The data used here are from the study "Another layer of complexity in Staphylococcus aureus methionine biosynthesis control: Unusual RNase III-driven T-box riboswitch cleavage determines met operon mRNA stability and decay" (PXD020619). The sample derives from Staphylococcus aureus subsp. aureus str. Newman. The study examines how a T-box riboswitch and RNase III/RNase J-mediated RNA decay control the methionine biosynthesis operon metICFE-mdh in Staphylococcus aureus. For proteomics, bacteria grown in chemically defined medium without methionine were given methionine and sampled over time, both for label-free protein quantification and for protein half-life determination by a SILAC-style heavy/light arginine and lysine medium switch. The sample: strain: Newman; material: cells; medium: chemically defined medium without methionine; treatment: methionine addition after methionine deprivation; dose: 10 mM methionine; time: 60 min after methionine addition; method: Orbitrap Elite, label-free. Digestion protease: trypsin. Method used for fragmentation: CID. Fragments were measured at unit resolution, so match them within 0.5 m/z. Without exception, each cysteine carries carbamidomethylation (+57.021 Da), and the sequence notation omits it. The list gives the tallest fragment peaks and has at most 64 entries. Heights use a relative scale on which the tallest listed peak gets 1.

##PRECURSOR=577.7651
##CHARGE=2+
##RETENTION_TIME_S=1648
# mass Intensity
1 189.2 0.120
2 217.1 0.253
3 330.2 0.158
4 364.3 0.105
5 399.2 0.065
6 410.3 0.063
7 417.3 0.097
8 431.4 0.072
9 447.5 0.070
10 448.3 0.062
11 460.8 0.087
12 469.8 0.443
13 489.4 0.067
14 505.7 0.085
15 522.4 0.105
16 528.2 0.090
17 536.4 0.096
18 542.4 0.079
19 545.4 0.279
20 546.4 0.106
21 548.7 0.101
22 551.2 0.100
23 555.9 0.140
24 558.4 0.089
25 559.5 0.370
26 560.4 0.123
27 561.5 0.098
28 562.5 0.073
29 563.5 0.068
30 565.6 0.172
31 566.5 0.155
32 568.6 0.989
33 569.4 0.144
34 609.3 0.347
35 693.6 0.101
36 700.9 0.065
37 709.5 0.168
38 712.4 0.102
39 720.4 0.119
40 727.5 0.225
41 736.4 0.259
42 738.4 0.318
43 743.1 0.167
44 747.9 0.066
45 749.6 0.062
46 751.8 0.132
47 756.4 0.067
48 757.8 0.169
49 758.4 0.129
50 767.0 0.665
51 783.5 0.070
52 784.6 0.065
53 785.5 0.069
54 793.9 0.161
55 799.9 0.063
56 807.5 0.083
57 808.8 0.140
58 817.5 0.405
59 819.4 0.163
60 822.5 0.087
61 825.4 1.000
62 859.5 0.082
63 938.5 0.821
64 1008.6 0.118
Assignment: SELSESDM[Oxidation]IK (very strong, 99%)
PTMs: oxidation on M8 | Formula: C46H79N11O21S | Precursor error: -1.4 ppm | Matched intensity: 43% | Source protein: Redox-sensing transcriptional repressor Rex (rex, A6QIP3) | Location: 77-86 | Protein's organism: Staphylococcus aureus | Neutral mass: 1153.516 Da | Order not shown by the fragments: S1-E2, D7-I9
What each peak is: 522.4 = y4, 609.3 = y5, 738.4 = y6, 825.4 = y7, 938.5 = y8, 469.8 = y8++, 217.1 = b2, 330.2 = b3, 417.3 = b4, 1008.6 = b9, 720.4 = y6-H2O, 399.2 = b4-H2O, 528.2 = b5-H2O, 189.2 = a2, 568.6 = p-H2O++